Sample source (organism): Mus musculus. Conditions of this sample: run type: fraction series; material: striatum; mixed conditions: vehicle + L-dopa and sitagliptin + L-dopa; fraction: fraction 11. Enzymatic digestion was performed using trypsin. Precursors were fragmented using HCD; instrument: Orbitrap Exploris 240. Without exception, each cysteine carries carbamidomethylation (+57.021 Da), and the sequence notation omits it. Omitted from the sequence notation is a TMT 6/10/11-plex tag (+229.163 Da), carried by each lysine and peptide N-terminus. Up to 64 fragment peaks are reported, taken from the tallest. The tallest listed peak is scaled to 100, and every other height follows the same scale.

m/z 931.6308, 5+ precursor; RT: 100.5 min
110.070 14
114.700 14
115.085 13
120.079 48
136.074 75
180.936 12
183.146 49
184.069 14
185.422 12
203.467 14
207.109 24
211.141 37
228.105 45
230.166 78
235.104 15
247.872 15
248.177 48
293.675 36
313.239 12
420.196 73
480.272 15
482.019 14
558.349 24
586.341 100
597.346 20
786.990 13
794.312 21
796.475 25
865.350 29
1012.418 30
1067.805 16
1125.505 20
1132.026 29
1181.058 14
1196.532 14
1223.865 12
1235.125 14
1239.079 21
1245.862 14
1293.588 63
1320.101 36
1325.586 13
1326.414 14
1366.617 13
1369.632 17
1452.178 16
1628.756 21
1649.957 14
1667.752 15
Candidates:
* NNKPLYSFEDNSDYVYDVMWSPTHPALFACVDGMGR (tentative)
Neutral mass: 4653.118 Da
Marked peaks: 586.341 = b6-NH3++ | 230.166 = cleaved tag | 136.074 = Imm-Y | 420.196 = y4 | 1293.588 = y12 | 120.079 = Imm-F | 1012.418 = y9 | 865.350 = y8 | 794.312 = y7 | 1628.756 = y15 | 1125.505 = y10 | 1196.532 = y11 | 110.070 = Imm-H